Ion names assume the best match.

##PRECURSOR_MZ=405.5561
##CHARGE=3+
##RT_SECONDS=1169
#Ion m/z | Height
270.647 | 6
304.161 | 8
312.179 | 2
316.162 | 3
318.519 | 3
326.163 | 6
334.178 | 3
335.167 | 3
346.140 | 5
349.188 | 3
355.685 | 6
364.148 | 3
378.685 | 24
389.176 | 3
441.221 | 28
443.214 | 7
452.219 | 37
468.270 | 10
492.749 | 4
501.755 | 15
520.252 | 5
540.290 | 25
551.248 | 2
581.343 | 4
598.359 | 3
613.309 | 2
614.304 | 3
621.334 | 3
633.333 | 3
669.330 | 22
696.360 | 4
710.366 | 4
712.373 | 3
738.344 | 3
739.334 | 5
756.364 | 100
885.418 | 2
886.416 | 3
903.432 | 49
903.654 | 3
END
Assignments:
304.161 → y2
441.221 → y3
540.290 → y4
270.647 → y4 2+
669.330 → y5
335.167 → y5 2+
756.364 → y6
378.685 → y6 2+
903.432 → y7
452.219 → y7 2+
501.755 → y8 2+
326.163 → y5-H2O 2+
739.334 → y6-NH3
885.418 → y7-H2O
443.214 → y7-H2O 2+
492.749 → y8-H2O 2+
334.178 → int. VFS
346.140 → int. FSE-H2O
364.148 → int. FSE
ID: VLVFSEVHER (99%)
Mods: none
Elemental formula: C55H87N15O16
Precursor error: +0.8 ppm
Share of listed intensity explained: 83%
Cleavages seen: 7 of 9
Residues the ladder does not order: V1-L2, E9-R10

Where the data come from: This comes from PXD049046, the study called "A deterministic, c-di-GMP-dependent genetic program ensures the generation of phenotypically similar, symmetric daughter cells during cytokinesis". The sample was sourced from Myxococcus xanthus. The sample: material: cells; treatment: biotin 100 µM and cephalexin 35 µg/ml; time: 4 h; medium: 1% CTT liquid medium; extract: streptavidin enrichment of biotinylated proteins, on-bead tryptic digest. The protease used was trypsin. Acquisition: HCD on Orbitrap Exploris 480.